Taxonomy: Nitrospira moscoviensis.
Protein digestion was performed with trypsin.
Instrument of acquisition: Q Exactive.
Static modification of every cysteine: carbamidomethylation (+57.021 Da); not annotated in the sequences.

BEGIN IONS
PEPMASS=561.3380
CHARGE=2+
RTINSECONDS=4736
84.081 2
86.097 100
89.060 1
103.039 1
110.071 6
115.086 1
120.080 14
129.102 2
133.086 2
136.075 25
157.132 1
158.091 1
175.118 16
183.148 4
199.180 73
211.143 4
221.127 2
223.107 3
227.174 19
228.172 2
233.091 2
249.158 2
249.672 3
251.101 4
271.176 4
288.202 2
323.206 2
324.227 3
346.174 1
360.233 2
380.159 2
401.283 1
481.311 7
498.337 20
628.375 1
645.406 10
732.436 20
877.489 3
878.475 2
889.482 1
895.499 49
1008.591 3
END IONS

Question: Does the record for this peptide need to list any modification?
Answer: None to report.

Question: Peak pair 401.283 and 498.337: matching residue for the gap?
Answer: Measured gap 97.054 versus residue mass 97.053: a match to proline (P).

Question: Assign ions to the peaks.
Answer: [(86.097, "immonium L/I"), (120.080, "immonium F"), (136.075, "immonium Y"), (158.091, "y_1-NH3"), (175.118, "y_1"), (183.148, "int PI-CO"), (199.180, "a_2"), (211.143, "int PI"), (223.107, "int YS-CO"), (227.174, "b_2"), (233.091, "int YS-H2O"), (249.672, "y_4++"), (251.101, "int YS"), (271.176, "y_2-NH3"), (288.202, "y_2"), (323.206, "y_5++"), (324.227, "int PIL"), (401.283, "y_3"), (481.311, "y_4-NH3"), (498.337, "y_4"), (628.375, "y_5-NH3"), (645.406, "y_5"), (732.436, "y_6"), (877.489, "y_7-H2O"), (878.475, "y_7-NH3"), (895.499, "y_7"), (1008.591, "y_8")]

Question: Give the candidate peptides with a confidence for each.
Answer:
- LIYSFPILR | 99%

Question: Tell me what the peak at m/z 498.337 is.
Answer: The m/z 498.337 peak is y_4, meaning the last 4 residues (PILR), charge 1+.

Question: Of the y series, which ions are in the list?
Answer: y1, y2, y3, y4, y5, y6, y7 and y8.

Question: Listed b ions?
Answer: b2.

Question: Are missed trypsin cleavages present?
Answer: It has none.